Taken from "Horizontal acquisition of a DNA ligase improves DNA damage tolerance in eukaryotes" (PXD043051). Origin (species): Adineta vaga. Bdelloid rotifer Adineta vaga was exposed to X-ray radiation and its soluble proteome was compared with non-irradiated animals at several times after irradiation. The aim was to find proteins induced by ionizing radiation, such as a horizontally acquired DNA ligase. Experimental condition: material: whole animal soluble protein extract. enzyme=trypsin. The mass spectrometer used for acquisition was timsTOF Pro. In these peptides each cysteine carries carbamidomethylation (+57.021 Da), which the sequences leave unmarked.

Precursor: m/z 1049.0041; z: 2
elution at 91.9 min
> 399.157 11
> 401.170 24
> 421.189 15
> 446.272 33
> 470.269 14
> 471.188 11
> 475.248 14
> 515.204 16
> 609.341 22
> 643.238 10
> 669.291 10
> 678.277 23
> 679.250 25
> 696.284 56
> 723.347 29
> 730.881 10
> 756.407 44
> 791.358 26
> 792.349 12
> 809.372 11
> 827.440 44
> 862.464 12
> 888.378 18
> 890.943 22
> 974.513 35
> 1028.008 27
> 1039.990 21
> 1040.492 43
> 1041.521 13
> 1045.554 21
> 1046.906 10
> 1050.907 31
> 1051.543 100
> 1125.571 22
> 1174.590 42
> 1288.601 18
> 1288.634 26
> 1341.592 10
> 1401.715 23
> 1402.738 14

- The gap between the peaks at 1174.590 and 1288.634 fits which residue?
  The residue mass of asparagine (N) is 114.043, which matches the gap of 114.044.

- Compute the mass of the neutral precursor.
  In daltons, 2095.994, from (m/z − 1.00728) × 2.

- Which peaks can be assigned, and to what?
  446.27: y4, 609.34: y5, 756.41: y6, 827.44: y7, 974.51: y8, 1045.55: y9, 1174.59: y10, 1288.63: y11, 1401.72: y12, 696.28: b6, 809.37: b7, 1341.59: b12, 401.17: b4-H2O, 515.20: b5-H2O, 678.28: b6-H2O, 679.25: b6-NH3, 791.36: b7-H2O, 792.35: b7-NH3, 1039.99: precursor-H2O^2+, 1040.49: precursor-NH3^2+

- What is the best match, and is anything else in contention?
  {"TSETNYLNEAFAFYSAIR": 0.99}

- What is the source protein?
  Protein XRP2 (XAT740_LOCUS51796, A0A816DE66, Adineta ricciae), residues 475 to 492 (other genes whose proteins hold it: 15).

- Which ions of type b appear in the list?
  b6, b7 and b12.

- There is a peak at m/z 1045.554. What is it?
  The signal at m/z 1045.554 is annotated y9: the last 9 residues (AFAFYSAIR), charge 1+.